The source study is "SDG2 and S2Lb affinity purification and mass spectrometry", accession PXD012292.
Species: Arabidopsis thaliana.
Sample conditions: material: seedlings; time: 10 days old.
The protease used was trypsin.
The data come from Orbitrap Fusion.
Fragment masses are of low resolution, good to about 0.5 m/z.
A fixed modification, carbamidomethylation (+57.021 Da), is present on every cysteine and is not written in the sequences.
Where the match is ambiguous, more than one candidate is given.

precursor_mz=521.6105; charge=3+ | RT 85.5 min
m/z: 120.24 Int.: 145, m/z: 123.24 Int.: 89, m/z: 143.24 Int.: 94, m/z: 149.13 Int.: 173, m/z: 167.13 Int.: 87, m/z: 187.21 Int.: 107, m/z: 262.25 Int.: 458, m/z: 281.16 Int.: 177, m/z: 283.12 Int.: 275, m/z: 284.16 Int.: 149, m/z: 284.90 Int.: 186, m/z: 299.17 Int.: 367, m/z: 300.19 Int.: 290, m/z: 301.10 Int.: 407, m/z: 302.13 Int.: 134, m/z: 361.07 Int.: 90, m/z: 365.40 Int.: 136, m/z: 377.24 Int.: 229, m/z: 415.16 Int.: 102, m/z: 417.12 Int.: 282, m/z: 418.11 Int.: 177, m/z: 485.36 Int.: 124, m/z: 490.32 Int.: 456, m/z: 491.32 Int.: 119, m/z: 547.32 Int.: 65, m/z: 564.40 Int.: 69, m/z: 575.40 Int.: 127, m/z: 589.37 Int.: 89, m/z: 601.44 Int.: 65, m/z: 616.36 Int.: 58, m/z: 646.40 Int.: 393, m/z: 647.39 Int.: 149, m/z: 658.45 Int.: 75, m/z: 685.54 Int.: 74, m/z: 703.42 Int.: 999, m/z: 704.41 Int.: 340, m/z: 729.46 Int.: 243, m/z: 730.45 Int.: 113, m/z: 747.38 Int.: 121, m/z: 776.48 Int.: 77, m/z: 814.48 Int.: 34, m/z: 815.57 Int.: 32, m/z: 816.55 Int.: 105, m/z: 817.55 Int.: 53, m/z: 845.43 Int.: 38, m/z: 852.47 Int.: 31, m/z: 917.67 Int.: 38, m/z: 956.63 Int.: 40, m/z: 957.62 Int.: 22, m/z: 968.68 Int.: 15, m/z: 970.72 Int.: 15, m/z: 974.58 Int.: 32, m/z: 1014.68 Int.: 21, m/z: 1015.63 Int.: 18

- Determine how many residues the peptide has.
  15 residues.

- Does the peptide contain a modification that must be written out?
  No.

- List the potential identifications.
  FQDALATLGGVLDSR
P(correct): 0.99
Close rivals: nothing close

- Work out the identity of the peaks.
  262.25 (y2); 377.24 (y3); 490.32 (y4); 589.37 (y5); 703.42 (y7); 816.55 (y8); 575.40 (b5); 747.38 (b7); 974.58 (b10); 729.46 (b7-H2O); 365.40 (b7-H2O^2); 956.63 (b10-H2O); 547.32 (a5); 646.40 (y6 or b6); 491.32 (y4 iso1); 704.41 (y7 iso1); 730.45 (b7-H2O iso1); 817.55 (y8 iso1); 957.62 (b10-H2O iso1)